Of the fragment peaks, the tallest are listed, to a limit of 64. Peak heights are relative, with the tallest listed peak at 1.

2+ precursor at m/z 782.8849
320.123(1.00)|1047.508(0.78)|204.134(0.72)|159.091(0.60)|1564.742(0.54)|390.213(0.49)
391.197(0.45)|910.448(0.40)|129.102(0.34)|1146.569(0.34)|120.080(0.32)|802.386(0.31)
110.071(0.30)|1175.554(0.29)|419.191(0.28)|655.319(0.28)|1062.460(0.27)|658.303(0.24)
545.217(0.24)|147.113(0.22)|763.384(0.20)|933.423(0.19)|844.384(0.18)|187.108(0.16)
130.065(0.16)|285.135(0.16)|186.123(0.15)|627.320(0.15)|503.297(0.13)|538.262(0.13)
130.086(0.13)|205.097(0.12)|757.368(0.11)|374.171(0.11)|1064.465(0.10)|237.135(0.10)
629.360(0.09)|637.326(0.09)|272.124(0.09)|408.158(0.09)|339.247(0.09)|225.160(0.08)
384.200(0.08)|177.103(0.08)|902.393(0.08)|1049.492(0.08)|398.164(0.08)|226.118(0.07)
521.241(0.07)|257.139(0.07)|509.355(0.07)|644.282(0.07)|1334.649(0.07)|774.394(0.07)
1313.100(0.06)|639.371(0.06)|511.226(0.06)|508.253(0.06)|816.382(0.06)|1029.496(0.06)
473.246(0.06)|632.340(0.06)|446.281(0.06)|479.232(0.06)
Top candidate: FGDVVHFMELWGK
ID confidence: very strong
Monoisotopic mass: 1563.7544 Da | Mass error: +0.5 ppm | Cleavages seen: 11 of 12 | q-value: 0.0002 | Precursor neutral mass: 1563.755 Da | Stretches of unproven order: F1-G2
Peaks accounted for: 320.123 [b3], 1047.508 [y8], 204.134 [y2], 159.091 [immonium W], 390.213 [y3], 391.197 [a4], 910.448 [y7], 129.102 [y1-H2O], 1146.569 [y9], 120.080 [immonium F], 802.386 [b7], 110.071 [immonium H], 1175.554 [b10], 419.191 [b4], 655.319 [b6], 1062.460 [b9], 545.217 [HFME internal], 147.113 [y1], 763.384 [y6], 933.423 [b8], 187.108 [y2-NH3], 285.135 [HF internal], 186.123 [y2-H2O], 627.320 [a6], 503.297 [y4], 130.086 [y1-NH3], 205.097 [b2], 374.171 [MEL internal], 237.135 [VH internal], 272.124 [GDV internal], 408.158 [FME internal], 384.200 [VHF internal], 177.103 [a2], 521.241 [FMEL internal], 257.139 [HF-CO internal], 774.394 [a7], 1029.496 [y8-H2O], 632.340 [y5]

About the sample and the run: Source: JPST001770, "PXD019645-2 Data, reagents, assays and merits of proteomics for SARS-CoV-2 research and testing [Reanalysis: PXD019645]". Enzyme: trypsin. The data come from Orbitrap Fusion Lumos.